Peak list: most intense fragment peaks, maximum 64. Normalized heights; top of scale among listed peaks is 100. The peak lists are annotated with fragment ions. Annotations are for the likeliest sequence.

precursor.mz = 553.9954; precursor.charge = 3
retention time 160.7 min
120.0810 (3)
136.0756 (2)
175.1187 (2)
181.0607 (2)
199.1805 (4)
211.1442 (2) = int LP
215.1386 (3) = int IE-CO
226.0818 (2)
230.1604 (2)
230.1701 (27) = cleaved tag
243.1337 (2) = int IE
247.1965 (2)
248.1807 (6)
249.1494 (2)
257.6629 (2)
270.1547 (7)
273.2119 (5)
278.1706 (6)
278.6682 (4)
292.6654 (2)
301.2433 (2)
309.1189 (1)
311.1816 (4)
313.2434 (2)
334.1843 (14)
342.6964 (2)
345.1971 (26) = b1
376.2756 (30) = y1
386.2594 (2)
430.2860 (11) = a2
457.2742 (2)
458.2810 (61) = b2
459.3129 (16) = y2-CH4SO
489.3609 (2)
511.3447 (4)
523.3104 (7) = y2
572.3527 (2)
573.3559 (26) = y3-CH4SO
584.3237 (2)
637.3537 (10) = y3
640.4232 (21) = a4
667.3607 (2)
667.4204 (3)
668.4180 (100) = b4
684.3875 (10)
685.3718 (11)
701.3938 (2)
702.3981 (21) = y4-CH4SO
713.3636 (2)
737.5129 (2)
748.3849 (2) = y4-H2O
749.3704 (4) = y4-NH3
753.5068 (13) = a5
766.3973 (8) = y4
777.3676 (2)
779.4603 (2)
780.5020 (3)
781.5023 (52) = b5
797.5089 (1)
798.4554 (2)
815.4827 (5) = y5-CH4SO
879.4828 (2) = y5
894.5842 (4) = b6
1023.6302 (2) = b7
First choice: [TMT6plex]-DLPLLIENM[Oxidation]K[TMT6plex]
Estimated confidence: 99%
PTMs: a TMT 6/10/11-plex tag on the N-terminus, oxidation on M9 and a TMT 6/10/11-plex tag on K10; Chemical formula: C69[13C]8H132N14[15N]2O21S; Theoretical neutral mass: 1658.9683 Da; Share of listed intensity explained: 78%; Bonds covered: 8 of 9; From protein: Anterior gradient protein 3 (AGR3, Q8TD06); Organism: Homo sapiens; Neutral mass: 1658.964 Da; Residues whose order the peaks leave open: P3-L4

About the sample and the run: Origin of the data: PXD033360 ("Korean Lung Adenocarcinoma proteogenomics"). Sample source (organism): Homo sapiens. Sample details: material: lung tissue; clinical group: never-smoker lung adenocarcinoma without EGFR or ALK alteration; extract: tryptic peptides, high-pH reversed-phase fraction, global proteome; fraction: 9. The digesting enzyme was trypsin. For these measurements the instrument was Q Exactive and fragmentation was done by HCD.